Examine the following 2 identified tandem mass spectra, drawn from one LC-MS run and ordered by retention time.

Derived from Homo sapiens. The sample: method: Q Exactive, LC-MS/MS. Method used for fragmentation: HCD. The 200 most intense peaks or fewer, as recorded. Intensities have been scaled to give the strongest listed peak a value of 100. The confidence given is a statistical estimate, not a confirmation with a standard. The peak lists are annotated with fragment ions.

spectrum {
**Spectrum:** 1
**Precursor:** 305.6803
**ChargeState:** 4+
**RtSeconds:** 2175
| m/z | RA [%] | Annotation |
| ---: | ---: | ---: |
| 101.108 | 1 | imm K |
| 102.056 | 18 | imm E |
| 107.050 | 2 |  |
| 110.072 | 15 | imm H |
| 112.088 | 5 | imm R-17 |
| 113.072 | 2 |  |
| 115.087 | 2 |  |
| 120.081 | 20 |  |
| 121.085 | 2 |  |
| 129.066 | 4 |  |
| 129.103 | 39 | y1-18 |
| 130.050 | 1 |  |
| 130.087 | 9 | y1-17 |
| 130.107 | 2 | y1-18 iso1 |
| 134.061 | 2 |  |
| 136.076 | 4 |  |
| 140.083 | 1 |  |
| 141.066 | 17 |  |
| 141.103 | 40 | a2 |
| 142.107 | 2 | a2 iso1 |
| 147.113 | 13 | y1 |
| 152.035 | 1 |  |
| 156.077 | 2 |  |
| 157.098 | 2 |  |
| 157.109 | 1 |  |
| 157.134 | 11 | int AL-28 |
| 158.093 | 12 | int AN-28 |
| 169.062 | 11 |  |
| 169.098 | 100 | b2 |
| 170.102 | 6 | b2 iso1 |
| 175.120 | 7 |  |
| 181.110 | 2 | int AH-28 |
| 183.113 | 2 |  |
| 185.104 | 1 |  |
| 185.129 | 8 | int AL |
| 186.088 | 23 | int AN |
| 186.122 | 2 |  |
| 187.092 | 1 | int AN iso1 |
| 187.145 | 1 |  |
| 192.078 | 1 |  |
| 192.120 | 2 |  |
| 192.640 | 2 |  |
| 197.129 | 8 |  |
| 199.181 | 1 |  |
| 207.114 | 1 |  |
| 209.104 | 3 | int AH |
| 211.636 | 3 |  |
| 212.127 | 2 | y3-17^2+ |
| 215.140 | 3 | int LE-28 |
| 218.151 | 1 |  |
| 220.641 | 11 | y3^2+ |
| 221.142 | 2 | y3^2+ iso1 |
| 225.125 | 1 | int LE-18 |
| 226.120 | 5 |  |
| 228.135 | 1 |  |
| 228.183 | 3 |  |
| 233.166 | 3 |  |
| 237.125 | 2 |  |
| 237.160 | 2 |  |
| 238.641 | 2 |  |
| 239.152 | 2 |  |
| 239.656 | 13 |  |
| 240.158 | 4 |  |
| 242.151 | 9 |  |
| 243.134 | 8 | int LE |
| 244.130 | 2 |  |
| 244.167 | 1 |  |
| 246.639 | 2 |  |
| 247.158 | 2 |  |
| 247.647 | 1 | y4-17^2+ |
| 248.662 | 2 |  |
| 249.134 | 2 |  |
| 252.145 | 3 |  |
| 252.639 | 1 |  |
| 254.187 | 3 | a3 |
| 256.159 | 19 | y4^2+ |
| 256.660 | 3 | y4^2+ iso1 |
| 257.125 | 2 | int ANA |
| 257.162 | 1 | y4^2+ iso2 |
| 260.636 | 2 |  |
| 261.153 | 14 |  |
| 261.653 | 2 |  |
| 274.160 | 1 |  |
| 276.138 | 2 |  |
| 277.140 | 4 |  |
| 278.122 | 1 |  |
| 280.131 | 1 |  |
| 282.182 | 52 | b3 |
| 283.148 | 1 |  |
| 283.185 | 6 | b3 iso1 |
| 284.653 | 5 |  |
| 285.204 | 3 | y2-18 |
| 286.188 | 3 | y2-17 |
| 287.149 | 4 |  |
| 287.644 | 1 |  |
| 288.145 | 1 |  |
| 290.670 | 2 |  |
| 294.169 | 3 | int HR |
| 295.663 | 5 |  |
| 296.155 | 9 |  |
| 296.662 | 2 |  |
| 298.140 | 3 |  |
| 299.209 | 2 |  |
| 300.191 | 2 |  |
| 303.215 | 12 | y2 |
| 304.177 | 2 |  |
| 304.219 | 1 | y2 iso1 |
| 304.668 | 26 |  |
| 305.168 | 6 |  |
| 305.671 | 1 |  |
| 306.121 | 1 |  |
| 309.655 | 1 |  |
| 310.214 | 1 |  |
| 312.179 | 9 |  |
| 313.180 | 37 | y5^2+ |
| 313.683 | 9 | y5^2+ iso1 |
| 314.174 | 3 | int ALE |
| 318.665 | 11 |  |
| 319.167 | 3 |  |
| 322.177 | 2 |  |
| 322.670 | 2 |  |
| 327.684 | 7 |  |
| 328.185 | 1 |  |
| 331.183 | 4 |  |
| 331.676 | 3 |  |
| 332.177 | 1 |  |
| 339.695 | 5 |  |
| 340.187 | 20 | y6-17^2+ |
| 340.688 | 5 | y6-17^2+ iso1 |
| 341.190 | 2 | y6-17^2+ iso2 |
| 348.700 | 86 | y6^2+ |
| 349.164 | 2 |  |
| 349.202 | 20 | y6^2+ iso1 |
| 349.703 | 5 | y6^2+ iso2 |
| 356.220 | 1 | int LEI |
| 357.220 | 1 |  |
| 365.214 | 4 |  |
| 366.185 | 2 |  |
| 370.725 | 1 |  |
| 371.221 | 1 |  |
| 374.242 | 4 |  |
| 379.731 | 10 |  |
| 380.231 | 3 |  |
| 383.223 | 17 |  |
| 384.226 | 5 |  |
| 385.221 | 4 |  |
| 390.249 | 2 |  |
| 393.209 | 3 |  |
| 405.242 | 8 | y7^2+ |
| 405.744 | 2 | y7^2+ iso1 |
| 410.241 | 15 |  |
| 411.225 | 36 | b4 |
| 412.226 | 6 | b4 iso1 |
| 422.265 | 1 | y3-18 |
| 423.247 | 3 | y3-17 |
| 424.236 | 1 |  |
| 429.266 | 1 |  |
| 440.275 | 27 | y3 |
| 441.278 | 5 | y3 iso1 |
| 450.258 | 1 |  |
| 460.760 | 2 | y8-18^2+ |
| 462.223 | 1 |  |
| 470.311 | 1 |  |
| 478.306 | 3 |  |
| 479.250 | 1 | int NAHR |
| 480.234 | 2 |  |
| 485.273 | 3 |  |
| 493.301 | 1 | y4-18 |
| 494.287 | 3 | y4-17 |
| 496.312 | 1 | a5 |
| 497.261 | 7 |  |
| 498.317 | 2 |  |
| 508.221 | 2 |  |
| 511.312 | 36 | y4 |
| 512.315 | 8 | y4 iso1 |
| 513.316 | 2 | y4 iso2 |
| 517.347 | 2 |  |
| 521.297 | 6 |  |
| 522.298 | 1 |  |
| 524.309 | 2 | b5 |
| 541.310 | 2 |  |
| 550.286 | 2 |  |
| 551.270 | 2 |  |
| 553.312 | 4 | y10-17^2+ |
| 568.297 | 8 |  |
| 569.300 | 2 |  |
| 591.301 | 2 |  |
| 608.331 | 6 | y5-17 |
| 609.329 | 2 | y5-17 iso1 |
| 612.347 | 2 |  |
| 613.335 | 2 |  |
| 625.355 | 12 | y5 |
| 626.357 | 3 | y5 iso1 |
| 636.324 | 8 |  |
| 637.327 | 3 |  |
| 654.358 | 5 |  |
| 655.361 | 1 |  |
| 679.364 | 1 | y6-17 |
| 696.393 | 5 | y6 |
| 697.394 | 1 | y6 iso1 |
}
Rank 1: PALEIANAHRK (high)

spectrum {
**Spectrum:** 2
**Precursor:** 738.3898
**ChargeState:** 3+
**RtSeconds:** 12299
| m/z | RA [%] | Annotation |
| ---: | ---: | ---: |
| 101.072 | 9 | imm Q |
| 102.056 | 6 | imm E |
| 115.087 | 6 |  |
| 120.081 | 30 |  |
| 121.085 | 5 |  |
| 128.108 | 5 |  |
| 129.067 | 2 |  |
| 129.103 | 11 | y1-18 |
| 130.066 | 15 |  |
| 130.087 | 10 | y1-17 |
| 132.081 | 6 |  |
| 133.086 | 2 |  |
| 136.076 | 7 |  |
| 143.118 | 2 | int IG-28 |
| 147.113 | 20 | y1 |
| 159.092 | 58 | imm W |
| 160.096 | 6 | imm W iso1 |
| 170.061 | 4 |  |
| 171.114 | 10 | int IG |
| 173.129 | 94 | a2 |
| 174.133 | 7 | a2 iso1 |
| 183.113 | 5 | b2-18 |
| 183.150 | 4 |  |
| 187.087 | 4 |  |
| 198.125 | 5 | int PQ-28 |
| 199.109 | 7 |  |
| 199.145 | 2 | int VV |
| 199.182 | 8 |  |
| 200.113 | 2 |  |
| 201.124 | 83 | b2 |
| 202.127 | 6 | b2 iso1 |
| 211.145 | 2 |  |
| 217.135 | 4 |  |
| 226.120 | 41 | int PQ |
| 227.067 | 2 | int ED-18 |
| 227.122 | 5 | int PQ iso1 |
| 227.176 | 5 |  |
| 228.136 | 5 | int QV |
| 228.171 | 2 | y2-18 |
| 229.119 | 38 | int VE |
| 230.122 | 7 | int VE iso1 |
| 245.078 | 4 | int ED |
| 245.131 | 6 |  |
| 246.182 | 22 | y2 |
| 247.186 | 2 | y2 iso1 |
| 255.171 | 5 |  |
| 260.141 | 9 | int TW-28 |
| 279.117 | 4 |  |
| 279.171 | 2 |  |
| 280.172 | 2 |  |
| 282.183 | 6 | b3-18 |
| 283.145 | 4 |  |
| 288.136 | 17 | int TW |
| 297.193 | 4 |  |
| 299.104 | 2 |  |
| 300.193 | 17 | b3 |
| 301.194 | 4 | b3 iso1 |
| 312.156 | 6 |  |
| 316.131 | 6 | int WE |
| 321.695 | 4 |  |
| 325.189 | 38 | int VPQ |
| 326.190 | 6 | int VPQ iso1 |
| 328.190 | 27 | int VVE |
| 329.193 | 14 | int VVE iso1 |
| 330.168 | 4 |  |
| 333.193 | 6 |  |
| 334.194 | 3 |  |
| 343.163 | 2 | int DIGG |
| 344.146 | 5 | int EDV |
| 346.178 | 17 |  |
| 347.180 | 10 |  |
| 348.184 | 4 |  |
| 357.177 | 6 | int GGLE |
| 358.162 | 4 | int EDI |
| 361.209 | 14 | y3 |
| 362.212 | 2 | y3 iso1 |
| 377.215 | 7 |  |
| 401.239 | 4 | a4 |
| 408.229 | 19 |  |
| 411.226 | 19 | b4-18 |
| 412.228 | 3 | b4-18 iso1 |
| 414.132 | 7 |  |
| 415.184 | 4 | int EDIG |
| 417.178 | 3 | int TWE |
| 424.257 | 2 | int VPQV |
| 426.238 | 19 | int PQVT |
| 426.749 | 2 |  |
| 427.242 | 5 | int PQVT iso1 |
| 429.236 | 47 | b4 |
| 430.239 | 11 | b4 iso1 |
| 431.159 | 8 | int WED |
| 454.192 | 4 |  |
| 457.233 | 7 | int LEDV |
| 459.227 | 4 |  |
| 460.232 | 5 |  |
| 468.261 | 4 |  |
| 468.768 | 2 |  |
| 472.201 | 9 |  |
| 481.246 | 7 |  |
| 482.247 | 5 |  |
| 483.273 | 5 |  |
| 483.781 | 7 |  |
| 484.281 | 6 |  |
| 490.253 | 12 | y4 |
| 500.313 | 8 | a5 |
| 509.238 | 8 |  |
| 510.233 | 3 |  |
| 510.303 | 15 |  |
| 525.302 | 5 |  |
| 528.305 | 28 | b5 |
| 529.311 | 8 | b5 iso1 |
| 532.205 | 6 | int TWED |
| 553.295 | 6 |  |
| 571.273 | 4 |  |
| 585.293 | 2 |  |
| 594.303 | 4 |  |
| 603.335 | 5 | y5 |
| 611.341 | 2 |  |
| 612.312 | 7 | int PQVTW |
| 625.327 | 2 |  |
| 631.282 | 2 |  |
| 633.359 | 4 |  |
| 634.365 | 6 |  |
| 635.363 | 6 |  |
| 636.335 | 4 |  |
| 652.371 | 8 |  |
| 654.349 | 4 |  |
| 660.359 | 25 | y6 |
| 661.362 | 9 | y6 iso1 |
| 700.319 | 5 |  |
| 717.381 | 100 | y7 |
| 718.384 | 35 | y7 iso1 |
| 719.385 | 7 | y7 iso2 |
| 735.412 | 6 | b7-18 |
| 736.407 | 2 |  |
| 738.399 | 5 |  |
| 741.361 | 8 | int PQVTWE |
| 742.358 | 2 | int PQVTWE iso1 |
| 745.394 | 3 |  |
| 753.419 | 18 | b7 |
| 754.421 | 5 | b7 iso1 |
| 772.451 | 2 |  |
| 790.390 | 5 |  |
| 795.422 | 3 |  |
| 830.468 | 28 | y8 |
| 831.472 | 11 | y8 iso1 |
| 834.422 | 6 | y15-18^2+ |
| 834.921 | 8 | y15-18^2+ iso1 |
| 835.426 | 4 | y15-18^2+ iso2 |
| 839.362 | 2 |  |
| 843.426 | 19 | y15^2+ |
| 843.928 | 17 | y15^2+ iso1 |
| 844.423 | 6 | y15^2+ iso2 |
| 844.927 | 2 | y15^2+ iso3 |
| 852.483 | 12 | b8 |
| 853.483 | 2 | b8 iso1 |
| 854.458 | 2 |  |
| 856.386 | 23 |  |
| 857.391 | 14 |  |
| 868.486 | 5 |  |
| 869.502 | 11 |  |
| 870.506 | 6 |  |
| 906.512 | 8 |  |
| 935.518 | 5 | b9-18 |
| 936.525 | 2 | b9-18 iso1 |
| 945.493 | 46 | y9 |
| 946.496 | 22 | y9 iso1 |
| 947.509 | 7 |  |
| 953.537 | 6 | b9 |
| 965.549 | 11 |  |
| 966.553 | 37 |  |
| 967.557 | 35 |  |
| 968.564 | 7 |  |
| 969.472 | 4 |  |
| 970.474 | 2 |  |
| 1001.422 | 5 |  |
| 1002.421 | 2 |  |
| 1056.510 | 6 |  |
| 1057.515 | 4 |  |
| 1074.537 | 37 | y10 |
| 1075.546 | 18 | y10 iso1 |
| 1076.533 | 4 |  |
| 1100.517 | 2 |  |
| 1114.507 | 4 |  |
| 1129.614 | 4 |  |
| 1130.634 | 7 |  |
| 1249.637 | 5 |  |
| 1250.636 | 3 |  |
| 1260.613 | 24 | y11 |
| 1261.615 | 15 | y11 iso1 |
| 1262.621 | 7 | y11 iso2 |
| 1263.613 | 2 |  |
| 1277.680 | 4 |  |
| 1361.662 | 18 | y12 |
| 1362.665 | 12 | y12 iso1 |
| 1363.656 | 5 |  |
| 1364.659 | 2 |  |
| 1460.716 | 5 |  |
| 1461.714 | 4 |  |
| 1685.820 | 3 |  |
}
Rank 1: TVVEVPQVTWEDIGGLEDVK (high)